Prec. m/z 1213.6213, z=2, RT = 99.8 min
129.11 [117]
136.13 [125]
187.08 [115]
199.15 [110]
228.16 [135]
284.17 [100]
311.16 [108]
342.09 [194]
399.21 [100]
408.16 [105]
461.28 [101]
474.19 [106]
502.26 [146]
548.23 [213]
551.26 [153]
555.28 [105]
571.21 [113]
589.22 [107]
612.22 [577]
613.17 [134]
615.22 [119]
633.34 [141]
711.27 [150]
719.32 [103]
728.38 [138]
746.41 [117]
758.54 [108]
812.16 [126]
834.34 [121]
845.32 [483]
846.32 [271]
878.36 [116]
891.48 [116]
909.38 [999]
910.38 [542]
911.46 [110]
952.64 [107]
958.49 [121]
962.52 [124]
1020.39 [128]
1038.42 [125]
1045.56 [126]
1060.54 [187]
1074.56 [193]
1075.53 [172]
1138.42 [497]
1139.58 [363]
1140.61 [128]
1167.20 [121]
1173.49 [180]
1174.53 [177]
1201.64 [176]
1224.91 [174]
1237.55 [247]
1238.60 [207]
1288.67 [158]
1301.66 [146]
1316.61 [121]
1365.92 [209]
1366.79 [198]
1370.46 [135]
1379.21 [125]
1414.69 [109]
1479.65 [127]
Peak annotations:
* 633.34 = y5
* 1173.49 = y10
* 1301.66 = y11 +K
* 342.09 = b3 +KNV
* 909.38 = b7
* 1038.42 = b8 +E
* 129.11 = y1-H2O
* 615.22 = y5-H2O
* 891.48 = b7-H2O
* 1020.39 = b8-H2O
* 571.21 = a5
* 136.13 = immonium Y
* 910.38 = b7 13C
Peptide candidates:
  KNVKEYFESKPSEINTTHFK (confidence 0.90)
  LLDFGSLSNLQVTQPTVGM(+15.99)NFK at M+1 (confidence 0.05)
More than one sequence is compatible with the scan.
Precursor error: +0.1 ppm; Matched intensity: 26%; Bonds covered: 6 of 19; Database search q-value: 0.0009; Species: Mus musculus; Residues whose order the peaks leave open: K1-V3, K4-F7, P11-N15, T16-K20

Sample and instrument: The specimen is from Mus musculus. Recorded for this sample: strain: Swiss; material: embryonic cerebral cortex lysate; time: embryonic day 13.5; extract: Strep-Tactin pull-down, on-bead tryptic digest. Protease used: trypsin. Spectra from Orbitrap Fusion, fragmentation method HCD. Expect fragment mass errors of up to 0.5 m/z.